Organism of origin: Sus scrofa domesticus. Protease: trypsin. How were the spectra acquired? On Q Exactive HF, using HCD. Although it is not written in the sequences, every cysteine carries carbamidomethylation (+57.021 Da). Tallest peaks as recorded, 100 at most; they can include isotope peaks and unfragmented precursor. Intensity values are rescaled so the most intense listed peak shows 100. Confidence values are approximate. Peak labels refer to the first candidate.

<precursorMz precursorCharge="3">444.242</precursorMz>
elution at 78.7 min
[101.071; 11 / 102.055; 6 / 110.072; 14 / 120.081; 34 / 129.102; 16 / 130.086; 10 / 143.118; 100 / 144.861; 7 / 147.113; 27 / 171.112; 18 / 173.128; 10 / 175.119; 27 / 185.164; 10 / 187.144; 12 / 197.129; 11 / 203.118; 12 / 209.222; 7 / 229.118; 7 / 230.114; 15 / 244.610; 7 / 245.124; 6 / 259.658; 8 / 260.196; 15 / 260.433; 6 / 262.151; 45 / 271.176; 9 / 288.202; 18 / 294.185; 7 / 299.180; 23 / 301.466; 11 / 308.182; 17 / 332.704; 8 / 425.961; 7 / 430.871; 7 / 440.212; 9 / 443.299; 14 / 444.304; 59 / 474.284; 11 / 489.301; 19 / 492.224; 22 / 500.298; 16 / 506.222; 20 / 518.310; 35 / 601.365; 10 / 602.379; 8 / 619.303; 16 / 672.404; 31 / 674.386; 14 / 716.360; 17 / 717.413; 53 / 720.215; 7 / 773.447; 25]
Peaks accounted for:
262.151 y(2)
518.310 b(4)
120.081 immonium F
175.119 y(1)
299.180 b(5)-H2O^2
506.222 y(4)
716.360 y(6)
308.182 b(5)^2
619.303 y(5)
500.298 b(4)-H2O
259.658 b(4)^2
244.610 y(4)-H2O^2
245.124 y(2)-NH3
102.055 immonium E
Best match: FRLTPPLEDSR (confidence 99%)
Modifications: none | Formula: C59H95N17O18 | Bonds covered: 6 of 10 | Residues the ladder does not order: F1-T4, E8-D9